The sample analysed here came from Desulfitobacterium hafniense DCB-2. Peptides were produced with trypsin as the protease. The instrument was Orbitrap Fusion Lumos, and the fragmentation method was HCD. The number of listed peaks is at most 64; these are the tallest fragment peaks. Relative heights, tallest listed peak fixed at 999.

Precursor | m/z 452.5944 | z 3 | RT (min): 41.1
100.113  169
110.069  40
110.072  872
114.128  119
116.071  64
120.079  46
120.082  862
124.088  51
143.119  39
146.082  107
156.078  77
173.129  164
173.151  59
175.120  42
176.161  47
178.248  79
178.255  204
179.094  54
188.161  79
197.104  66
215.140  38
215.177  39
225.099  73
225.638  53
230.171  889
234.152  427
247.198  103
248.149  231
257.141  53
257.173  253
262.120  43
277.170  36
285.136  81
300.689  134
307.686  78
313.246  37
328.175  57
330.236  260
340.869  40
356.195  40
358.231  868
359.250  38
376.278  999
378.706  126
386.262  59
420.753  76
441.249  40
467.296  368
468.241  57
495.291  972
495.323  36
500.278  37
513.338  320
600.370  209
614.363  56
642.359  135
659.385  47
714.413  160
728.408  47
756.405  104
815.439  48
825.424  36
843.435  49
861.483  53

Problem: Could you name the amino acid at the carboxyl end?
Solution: It is lysine (K).

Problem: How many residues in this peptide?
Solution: It contains 7 residues.

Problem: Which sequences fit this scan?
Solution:
  [+229.1629]-QHFNSHK[+229.1629] (prob. 99%)

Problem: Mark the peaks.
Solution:
- y1, 376.28
- b2, 495.29
- tag ion, 230.17
- imm. H, 110.07
- b1, 358.23
- imm. F, 120.08
- a2, 467.30
- y2, 513.34
- a1, 330.24
- y2(2+), 257.17
- b2(2+), 248.15
- y3, 600.37
- y4, 714.41
- b3, 642.36
- y3(2+), 300.69
- b4(2+), 378.71
- b4, 756.41
- int(HF), 285.14
- int(SH), 225.10
- int(SH-28), 197.10
- a3, 614.36
- int(HF-28), 257.14
- y5, 861.48
- b5, 843.44
- a5, 815.44
- a4, 728.41
- int(FN), 262.12
- y1-17, 359.25
- b5-18, 825.42

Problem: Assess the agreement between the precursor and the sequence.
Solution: That is an error of +7.5 ppm, since the calculated m/z is 452.5910.

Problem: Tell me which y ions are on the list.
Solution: y1, y2, y3, y4 and y5.

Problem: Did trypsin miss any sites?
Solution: No site was missed.